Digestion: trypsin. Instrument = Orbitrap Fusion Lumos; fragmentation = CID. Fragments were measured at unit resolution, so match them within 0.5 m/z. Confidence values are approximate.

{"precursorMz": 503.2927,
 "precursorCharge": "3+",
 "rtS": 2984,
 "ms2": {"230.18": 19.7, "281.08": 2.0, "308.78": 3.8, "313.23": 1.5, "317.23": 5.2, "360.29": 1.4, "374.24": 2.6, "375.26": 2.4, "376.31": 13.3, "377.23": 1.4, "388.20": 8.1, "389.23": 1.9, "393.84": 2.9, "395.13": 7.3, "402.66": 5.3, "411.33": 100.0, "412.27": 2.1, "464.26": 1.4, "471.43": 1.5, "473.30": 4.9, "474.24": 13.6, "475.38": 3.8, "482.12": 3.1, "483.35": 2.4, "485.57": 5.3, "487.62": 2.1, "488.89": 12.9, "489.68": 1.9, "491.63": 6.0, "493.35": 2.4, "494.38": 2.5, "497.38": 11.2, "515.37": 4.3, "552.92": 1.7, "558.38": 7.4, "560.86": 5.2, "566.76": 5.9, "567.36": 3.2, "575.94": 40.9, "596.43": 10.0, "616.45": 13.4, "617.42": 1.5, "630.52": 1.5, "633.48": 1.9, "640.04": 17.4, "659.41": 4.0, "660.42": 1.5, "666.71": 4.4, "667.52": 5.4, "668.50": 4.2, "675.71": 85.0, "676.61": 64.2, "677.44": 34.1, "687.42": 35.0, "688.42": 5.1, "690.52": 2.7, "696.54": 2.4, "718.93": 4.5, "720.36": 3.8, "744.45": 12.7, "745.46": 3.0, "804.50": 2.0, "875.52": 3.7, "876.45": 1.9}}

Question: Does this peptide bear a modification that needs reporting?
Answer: Yes, it carries a TMT 6/10/11-plex tag on the N-terminus and a TMT 6/10/11-plex tag on K10.

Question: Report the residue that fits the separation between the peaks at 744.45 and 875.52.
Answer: The distance between the peaks is 131.07, which fits the residue mass of methionine (M), 131.04.

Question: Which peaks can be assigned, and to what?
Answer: 317.23 (b1), 376.31 (y1), 377.23 (y1+i), 388.20 (b2), 389.23 (b2+i), 411.33 (y5(2+)), 473.30 (a3), 488.89 (b8(2+)), 497.38 (parent-H2O(3+)), 515.37 (y2-NH3), 558.38 (b4), 560.86 (y8(2+)), 596.43 (y9(2+)), 616.45 (y3-NH3), 617.42 (y3-NH3+i), 687.42 (b5), 688.42 (b5+i), 744.45 (b6), 745.46 (b6+i), 875.52 (b7), 876.45 (b7+i)

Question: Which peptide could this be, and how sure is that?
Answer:
* [+229.1629]-SAIGEGMTRK[+229.1629] [almost certain]

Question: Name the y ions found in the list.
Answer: y1, y5, y8 and y9.